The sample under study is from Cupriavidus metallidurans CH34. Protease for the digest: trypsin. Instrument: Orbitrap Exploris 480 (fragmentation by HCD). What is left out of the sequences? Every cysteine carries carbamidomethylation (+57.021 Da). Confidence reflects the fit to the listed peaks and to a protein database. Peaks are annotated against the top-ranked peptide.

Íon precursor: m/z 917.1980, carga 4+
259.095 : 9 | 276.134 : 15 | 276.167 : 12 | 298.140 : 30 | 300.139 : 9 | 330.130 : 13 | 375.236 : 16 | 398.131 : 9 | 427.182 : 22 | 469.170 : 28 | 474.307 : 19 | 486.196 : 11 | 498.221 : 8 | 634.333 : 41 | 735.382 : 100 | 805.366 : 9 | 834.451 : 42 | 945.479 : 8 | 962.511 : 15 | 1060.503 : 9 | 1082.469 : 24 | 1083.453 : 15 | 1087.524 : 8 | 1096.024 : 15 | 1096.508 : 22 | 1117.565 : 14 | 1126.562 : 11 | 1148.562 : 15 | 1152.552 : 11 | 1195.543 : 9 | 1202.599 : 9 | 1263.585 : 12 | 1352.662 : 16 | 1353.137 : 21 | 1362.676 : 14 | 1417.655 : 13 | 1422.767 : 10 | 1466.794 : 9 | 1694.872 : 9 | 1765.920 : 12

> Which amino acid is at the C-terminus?
Arginine (R).

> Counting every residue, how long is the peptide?
Peptide length = 31 residues.

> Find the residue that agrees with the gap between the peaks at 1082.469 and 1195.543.
Delta = 113.074; match: leucine or isoleucine (L/I) (residue mass 113.084).

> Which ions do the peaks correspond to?
b2 (276.134) | y2 (276.167) | y3 (375.236) | y4 (474.307) | y5 (634.333) | y6 (735.382) | y7 (834.451) | y8-NH3 (945.479) | y8 (962.511) | b17++ (1060.503) | b8 (1082.469) | b18++ (1096.024) | y10 (1148.562) | b19++ (1152.552) | b9 (1195.543) | y11 (1263.585) | b23++ (1352.662) | y12 (1362.676)

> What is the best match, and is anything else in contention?
FQEQDRYDINNEGLLFHAIVDGEQVTCVVTR
Probability correct: 99%

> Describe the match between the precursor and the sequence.
The error is +1.3 ppm relative to the theoretical m/z of 917.1968.